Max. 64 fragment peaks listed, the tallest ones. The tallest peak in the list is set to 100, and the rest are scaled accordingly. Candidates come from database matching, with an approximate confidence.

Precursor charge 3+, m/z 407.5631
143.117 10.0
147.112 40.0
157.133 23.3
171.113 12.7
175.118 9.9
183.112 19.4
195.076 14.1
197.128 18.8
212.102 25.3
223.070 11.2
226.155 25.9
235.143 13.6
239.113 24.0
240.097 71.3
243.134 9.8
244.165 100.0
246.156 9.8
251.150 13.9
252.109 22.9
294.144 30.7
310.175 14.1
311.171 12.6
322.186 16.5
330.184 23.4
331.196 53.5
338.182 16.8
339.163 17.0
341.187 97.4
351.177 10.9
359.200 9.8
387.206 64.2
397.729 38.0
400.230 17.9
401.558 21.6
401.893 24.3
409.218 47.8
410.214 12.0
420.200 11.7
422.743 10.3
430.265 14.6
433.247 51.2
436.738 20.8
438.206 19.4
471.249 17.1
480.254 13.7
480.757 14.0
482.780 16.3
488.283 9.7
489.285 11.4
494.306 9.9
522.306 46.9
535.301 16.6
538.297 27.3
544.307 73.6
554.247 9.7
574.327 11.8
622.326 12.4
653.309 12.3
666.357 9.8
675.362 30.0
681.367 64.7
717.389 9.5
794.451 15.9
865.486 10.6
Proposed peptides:
  QQVALHNVSPK | possible, 50%
  QQVAIHNVSPK | possible, 50%
The sequence fits with Ile and with Leu.
Precursor neutral mass: 1219.667 Da
Assignments for the first candidate: int. VA-CO at 143.117; y1 at 147.112; int. VA at 171.113; y2-H2O at 226.155; b2-H2O at 239.113; b2-NH3 at 240.097; y2 at 244.165; int. LH at 251.150; int. HN at 252.109; int. ALH at 322.186; b6-H2O++ at 330.184; y3 at 331.196; b3-H2O at 338.182; b3-NH3 at 339.163; y6++ at 341.187; int. HNV at 351.177; b7-H2O++ at 387.206; y7++ at 397.729; parent-H2O+++ at 401.558; parent-H2O+++ iso1 at 401.893; b4-H2O at 409.218; y4 at 430.265; y8++ at 433.247; b8-H2O++ at 436.738; int. HNVS at 438.206; b9-H2O++ at 480.254; b9-H2O++ iso1 at 480.757; y9++ at 482.780; b5-H2O at 522.306; y10-NH3++ at 538.297; y5 at 544.307; y6 at 681.367; y7 at 794.451; y8 at 865.486

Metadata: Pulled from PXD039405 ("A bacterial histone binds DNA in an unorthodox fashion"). Digestion enzyme: trypsin. Precursor fragmentation: HCD.